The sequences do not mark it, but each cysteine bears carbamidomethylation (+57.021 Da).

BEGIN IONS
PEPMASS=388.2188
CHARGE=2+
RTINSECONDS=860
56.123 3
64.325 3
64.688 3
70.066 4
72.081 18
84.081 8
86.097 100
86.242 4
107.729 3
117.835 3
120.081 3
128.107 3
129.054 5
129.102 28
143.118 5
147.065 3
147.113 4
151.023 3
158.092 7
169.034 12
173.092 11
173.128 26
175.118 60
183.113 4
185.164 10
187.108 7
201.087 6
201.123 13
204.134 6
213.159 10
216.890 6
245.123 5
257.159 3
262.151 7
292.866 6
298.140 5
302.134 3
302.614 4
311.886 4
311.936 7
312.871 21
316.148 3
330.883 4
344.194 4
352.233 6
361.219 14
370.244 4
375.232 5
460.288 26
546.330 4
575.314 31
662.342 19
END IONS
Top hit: LSDVVSR - confident
Formula: C32H58N10O12 | Precursor error: -0.7 ppm | Backbone bonds with an ion: 6 of 6 | Neutral mass: 774.423 Da | Stretches of unproven order: none
Ion assignments:
175.118,y1
262.151,y2
361.219,y3
460.288,y4
575.314,y5
662.342,y6
201.123,b2
316.148,b3
158.092,y1-NH3
245.123,y2-NH3
344.194,y3-NH3
183.113,b2-H2O
298.140,b3-H2O
173.128,a2
187.108,int VS
302.134,int SDV
72.081,Imm-V
86.097,Imm-L/I

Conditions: The material is from Aspergillus brasiliensis CBS 101740. Conditions of this sample: strain: CBS 101740; material: conidia; treatment: pulsed light; dose: 1.24 J/cm2. Enzyme: trypsin. Instrument | Q Exactive HF.